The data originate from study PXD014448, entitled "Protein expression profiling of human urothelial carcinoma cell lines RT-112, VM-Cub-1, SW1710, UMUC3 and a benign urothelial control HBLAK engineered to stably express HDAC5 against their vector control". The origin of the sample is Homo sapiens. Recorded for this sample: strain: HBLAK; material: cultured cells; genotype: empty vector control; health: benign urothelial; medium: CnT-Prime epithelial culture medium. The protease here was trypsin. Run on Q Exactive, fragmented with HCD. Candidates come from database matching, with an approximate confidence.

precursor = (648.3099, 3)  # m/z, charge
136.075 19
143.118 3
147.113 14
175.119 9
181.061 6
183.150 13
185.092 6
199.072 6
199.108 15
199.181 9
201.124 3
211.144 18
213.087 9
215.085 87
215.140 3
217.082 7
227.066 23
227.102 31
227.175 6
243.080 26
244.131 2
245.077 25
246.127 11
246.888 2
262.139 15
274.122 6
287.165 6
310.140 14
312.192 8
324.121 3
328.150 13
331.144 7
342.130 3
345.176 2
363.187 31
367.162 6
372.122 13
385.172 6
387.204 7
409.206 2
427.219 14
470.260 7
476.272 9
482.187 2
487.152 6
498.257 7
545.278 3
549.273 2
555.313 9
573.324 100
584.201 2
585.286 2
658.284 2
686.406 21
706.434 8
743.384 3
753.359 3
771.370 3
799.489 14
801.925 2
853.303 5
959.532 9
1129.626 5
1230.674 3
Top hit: C[Pyro-carbamidomethyl]VEDPETGLC[Carbamidomethyl]LLPLTDK
Probability correct: 0.75
Alternatives: none
Fragment annotation:
* 147.113 = y1
* 183.150 = int(LP-CO)
* 185.092 = int(DP-CO)
* 199.072 = int(TD-H2O)
* 199.108 = int(PE-CO)
* 199.181 = int(LL-CO)
* 211.144 = int(LP)
* 213.087 = int(DP)
* 215.085 = a2
* 215.140 = int(LT)
* 217.082 = int(TD)
* 227.066 = int(ED-H2O)
* 227.102 = int(PE)
* 227.175 = int(LL)
* 243.080 = b2
* 244.131 = y2-H2O
* 245.077 = int(ED)
* 246.127 = int(LC[Carbamidomethyl]-CO)
* 262.139 = y2
* 274.122 = int(LC[Carbamidomethyl])
* 287.165 = y5++
* 310.140 = int(PET-H2O)
* 312.192 = int(PLT)
* 324.121 = int(EDP-H2O)
* 328.150 = int(PET)
* 331.144 = int(GLC[Carbamidomethyl])
* 342.130 = int(EDP)
* 345.176 = y3-H2O
* 363.187 = y3
* 372.122 = b3
* 385.172 = int(PETG)
* 387.204 = int(LC[Carbamidomethyl]L)
* 427.219 = int(PLTD)
* 476.272 = y4
* 487.152 = b4
* 498.257 = int(PETGL)
* 555.313 = y5-H2O
* 573.324 = y5
* 584.201 = b5
* 658.284 = int(PETGLC[Carbamidomethyl])
* 686.406 = y6
* 799.489 = y7
* 853.303 = b8-H2O
* 1129.626 = y10
* 1230.674 = y11